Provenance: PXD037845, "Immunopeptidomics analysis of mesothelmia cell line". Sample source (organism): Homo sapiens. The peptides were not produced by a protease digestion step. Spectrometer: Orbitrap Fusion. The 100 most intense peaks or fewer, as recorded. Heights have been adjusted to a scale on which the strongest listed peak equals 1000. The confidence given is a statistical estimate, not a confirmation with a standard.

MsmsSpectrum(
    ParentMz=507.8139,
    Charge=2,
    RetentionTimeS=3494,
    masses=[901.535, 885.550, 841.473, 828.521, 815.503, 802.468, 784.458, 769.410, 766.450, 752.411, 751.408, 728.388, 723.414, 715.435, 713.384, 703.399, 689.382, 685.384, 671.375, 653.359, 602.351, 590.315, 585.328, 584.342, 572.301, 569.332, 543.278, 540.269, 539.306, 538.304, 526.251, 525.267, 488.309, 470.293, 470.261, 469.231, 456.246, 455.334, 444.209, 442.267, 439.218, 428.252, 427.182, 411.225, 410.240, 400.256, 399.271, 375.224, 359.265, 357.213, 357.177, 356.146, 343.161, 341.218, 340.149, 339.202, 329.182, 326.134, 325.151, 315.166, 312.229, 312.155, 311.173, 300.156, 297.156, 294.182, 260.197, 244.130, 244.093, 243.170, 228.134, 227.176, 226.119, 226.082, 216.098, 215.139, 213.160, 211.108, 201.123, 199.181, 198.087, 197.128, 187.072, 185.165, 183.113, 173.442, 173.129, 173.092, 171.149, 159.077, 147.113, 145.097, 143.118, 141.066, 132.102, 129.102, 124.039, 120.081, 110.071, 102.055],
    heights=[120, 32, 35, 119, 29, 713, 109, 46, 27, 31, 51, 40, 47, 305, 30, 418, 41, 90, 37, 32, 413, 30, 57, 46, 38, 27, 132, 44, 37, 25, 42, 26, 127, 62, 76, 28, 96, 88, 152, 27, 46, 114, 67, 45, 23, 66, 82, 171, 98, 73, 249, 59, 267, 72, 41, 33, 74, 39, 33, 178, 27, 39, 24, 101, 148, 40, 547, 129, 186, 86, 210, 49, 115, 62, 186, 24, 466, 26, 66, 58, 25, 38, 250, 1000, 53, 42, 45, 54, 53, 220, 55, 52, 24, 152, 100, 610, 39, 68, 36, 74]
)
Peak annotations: 132.102 (y1), 173.129 (int VT-CO), 183.113 (int VT-H2O), 185.165 (a2), 198.087 (int TN-H2O), 201.123 (int VT), 213.160 (b2), 216.098 (int TN), 228.134 (int NL), 243.170 (y2-NH3), 244.130 (int DK), 260.197 (y2), 297.156 (int VTN-H2O), 311.173 (int TNL-H2O), 312.229 (b3), 315.166 (int VTN), 329.182 (int TNL), 343.161 (int NLD), 357.213 (y3-H2O), 375.224 (y3), 428.252 (int VTNL), 442.267 (b8++), 444.209 (int TNLD), 470.293 (y4-H2O), 488.309 (y4), 584.342 (y5-H2O), 585.328 (y5-NH3), 602.351 (y5), 685.384 (y6-H2O), 703.399 (y6), 784.458 (y7-H2O), 802.468 (y7), 901.535 (y8)
Peptide matches: {"LVVTNLDKL": "99%"}
Modified residues: none
Chemical formula: C46H83N11O14
Theoretical neutral mass: 1013.6121 Da
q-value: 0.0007